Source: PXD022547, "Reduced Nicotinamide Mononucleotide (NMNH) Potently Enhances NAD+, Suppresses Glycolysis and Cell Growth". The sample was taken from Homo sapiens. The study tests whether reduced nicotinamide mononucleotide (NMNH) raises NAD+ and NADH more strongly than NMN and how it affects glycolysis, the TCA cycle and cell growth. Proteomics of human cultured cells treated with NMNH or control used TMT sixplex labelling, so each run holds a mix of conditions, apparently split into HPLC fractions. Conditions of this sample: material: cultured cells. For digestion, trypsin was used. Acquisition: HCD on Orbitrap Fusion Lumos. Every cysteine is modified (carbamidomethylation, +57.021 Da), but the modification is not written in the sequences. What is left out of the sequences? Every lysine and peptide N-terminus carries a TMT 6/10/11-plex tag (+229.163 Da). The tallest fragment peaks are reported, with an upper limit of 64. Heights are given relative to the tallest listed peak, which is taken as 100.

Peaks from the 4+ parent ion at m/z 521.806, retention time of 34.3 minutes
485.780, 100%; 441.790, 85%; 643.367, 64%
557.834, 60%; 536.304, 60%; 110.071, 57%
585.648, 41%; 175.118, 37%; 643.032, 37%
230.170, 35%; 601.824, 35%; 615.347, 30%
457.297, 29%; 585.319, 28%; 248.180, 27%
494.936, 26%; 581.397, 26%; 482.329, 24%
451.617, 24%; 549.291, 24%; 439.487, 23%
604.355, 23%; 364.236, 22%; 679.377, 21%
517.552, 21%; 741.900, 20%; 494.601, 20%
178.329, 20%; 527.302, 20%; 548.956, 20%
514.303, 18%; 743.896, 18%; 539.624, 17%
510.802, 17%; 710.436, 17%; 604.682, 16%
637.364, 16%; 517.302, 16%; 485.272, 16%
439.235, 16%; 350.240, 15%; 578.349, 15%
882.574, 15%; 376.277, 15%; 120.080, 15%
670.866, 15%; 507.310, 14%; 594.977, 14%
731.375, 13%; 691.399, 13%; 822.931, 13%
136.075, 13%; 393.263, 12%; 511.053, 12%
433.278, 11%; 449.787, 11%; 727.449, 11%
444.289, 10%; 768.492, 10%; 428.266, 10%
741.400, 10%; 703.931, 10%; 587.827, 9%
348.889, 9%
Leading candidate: RIVEQDTMPPKGVR (almost certain)
Modifications: only the fixed ones
Theoretical neutral mass: 2083.1978 Da
Bond coverage: 8 of 13
Precursor neutral mass: 2083.195 Da
Order not fixed by the main ion series: R1-V3, P10-V13
Fragment assignments:
ion	m/z
y1+	175.118
cleaved tag	230.170
b4++	364.236
y5++	393.263
b5++	428.266
y6-NH3++	433.278
y6++	441.790
b2-NH3+	482.329
b6++	485.780
y7++	507.310
p-H2O++++	517.302
p-NH3++++	517.552
b7-H2O++	527.302
b7++	536.304
y8++	557.834
b3-NH3+	581.397
b8++	601.824
y9++	615.347
b13+++	637.364
y10-NH3++	670.866
y10++	679.377
b4-NH3+	710.436
y11++	743.896
y5-NH3+	768.492
y6+	882.574